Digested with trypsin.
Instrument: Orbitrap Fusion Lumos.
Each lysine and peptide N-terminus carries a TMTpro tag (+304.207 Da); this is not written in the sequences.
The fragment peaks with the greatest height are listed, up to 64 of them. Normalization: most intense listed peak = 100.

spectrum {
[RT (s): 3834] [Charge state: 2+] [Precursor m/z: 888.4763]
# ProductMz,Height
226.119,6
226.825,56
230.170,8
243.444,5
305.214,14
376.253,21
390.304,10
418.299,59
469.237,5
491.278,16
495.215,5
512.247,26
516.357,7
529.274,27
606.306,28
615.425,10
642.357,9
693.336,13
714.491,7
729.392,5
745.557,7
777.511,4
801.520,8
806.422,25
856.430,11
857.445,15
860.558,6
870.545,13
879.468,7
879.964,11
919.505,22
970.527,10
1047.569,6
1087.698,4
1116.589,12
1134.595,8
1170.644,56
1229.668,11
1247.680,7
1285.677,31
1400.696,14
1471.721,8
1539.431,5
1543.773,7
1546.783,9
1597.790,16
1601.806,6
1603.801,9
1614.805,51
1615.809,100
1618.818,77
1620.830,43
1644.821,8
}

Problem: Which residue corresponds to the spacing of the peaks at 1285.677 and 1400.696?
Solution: The difference is 115.019, which corresponds to aspartate (D), residue mass 115.027.

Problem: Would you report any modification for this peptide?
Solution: Nope.

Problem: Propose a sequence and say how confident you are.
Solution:
1. ADDSLIQSLPQER (99%)

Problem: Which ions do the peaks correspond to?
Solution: 226.119 (int PQ); 305.214 (whole tag); 376.253 (b1); 491.278 (b2); 512.247 (y4-NH3); 529.274 (y4); 606.306 (b3); 642.357 (y5); 693.336 (b4); 729.392 (y6); 806.422 (b5); 857.445 (y7); 879.468 (precursor-H2O++); 879.964 (precursor-NH3++); 919.505 (b6); 970.527 (y8); 1047.569 (b7); 1116.589 (b8-H2O); 1134.595 (b8); 1170.644 (y10); 1229.668 (b9-H2O); 1247.680 (b9); 1285.677 (y11); 1400.696 (y12)

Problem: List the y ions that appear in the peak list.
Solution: y4, y5, y6, y7, y8, y10, y11 and y12.

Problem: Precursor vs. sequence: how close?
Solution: Theoretical m/z = 888.4766, thus error = -0.3 ppm.